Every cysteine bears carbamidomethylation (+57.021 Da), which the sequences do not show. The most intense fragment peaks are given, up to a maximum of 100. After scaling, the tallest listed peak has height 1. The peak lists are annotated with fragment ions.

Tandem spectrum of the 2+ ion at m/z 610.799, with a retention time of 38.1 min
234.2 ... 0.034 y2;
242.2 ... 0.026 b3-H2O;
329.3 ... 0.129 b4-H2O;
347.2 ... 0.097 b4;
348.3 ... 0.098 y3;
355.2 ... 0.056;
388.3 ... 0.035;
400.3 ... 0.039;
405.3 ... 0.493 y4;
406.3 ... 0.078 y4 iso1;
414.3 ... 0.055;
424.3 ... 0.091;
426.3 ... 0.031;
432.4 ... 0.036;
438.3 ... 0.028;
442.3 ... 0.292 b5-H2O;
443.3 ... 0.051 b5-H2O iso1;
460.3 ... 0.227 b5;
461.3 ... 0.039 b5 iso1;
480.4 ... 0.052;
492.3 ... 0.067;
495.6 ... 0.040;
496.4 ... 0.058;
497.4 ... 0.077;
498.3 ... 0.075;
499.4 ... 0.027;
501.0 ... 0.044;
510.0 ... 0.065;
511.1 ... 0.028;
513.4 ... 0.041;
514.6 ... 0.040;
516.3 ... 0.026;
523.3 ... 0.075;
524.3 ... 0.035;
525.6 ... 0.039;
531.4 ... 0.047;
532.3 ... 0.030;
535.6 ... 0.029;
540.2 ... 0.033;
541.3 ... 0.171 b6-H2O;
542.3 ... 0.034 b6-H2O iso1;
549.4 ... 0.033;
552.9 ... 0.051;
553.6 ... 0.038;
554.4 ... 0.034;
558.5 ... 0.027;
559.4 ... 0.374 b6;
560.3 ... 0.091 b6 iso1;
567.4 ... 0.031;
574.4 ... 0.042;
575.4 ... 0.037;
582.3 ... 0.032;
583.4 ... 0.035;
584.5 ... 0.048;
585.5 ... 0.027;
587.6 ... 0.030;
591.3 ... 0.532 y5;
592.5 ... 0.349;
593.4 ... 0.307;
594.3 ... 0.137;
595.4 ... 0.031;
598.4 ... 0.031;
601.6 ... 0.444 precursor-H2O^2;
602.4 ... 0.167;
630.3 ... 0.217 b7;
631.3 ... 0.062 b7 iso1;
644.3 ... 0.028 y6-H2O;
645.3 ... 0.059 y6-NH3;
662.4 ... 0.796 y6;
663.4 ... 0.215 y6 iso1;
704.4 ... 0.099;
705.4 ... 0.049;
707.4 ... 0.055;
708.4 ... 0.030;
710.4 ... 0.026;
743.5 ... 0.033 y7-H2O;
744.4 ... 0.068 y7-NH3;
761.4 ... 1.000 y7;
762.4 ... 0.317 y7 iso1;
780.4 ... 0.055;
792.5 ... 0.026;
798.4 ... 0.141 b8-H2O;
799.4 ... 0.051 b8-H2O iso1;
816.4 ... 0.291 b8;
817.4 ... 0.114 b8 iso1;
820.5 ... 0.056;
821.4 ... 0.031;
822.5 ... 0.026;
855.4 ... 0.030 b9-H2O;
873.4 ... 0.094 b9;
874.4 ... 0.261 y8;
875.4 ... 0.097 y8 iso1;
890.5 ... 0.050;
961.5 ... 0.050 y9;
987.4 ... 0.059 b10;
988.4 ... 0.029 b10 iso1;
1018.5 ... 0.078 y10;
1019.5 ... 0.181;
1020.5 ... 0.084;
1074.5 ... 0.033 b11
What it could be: {"DSGSIVAWGNSK": 0.99}
Elemental formula: C52H81N15O19 | Backbone bonds with an ion: 10 of 11 | Taxon: Chlamydomonas reinhardtii | Neutral mass: 1219.583 Da | Residues the ladder does not order: D1-S2

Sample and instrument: Sample species: Chlamydomonas reinhardtii. Sample details: run type: fraction series; material: whole cells; fraction: 50. Enzyme: trypsin. Fragmented using CID. Low-resolution MS/MS; allow 0.5 m/z on fragment masses.